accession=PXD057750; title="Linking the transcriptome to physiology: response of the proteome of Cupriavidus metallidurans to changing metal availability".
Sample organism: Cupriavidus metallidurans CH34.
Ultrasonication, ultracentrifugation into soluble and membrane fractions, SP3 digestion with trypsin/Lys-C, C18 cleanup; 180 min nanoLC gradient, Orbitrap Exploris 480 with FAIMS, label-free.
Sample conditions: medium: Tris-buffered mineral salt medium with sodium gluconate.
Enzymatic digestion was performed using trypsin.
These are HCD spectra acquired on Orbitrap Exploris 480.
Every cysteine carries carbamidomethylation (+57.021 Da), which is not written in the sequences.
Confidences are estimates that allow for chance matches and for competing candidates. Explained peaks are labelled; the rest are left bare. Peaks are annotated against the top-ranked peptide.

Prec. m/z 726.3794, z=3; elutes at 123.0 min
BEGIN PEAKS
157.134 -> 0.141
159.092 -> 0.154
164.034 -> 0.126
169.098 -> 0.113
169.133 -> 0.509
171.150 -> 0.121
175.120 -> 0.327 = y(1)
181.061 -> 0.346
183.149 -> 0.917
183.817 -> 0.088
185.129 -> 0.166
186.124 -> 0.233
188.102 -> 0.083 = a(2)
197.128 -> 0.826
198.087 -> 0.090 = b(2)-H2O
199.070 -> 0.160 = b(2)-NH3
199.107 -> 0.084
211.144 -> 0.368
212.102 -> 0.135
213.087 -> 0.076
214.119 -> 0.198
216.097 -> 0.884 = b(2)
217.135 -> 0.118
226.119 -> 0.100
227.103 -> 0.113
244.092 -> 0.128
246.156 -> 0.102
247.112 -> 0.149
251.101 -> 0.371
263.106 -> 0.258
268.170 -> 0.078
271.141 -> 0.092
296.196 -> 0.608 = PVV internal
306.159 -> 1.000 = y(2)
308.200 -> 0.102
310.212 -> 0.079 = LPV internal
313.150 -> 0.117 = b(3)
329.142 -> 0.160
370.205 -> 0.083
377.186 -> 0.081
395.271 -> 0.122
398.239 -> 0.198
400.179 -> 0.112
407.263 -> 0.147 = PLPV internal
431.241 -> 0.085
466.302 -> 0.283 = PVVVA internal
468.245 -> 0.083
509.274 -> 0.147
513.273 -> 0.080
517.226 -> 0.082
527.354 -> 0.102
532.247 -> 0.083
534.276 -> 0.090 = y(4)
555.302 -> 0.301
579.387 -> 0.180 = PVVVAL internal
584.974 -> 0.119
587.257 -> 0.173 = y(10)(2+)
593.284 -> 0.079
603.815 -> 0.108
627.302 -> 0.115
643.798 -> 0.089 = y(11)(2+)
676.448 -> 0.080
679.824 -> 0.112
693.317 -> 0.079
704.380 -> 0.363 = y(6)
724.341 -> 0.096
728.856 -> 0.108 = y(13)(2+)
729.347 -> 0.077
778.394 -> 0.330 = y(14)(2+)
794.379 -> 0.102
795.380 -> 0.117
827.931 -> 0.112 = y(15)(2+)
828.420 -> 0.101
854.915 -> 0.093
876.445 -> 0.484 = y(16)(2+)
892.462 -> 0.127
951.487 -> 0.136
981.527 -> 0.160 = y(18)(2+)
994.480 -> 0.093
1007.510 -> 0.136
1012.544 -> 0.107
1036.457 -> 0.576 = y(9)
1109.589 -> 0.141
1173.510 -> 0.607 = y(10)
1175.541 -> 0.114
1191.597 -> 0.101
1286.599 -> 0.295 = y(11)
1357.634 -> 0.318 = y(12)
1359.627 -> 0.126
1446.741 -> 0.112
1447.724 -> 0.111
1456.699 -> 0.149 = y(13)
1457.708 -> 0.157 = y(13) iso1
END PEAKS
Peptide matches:
1) SQPLPVVVALHGCN(+0.98)GLIDMR	98%
Theoretical neutral mass: 2176.1133 Da | Cleavages seen: 14 of 19 | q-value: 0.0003 | Organism: Cupriavidus metallidurans | Precursor neutral mass: 2176.116 Da